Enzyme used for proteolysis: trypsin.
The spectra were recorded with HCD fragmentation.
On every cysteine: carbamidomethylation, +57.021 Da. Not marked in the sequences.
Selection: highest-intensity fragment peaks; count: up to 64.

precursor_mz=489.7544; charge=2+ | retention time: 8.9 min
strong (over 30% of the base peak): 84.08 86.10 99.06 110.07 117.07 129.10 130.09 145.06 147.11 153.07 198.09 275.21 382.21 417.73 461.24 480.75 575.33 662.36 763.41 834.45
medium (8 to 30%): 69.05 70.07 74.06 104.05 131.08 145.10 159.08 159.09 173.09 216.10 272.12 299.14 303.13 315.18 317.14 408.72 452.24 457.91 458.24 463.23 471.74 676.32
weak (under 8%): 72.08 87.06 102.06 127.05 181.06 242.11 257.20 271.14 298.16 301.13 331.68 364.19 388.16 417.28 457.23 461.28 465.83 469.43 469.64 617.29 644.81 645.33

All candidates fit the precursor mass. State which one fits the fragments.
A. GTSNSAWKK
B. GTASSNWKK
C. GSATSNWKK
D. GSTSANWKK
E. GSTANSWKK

C, which is GSATSNWKK. b and y ions with a match: 5 for A, 9 for B, 13 for C, 8 for D and 10 for E.

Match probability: 99%
Fragment assignments: 147.11 y1; 275.21 y2; 575.33 y4; 662.36 y5; 331.68 y5(2+); 763.41 y6; 382.21 y6(2+); 834.45 y7; 417.73 y7(2+); 461.24 y8(2+); 145.06 b2; 216.10 b3; 317.14 b4; 129.10 y1-H2O; 130.09 y1-NH3; 257.20 y2-H2O; 645.33 y5-NH3; 408.72 y7-H2O(2+); 452.24 y8-H2O(2+); 127.05 b2-H2O; 198.09 b3-H2O; 299.14 b4-H2O; 117.07 a2; 480.75 prec-H2O(2+); 131.08 SA-CO internal; 145.10 AT-CO internal; 159.08 SA internal; 173.09 AT internal; 301.13 NW internal; 303.13 TSN internal; 315.18 WK internal; 388.16 SNW internal; 74.06 T immonium; 84.08 K-NH3 immonium; 87.06 N immonium; 159.09 W immonium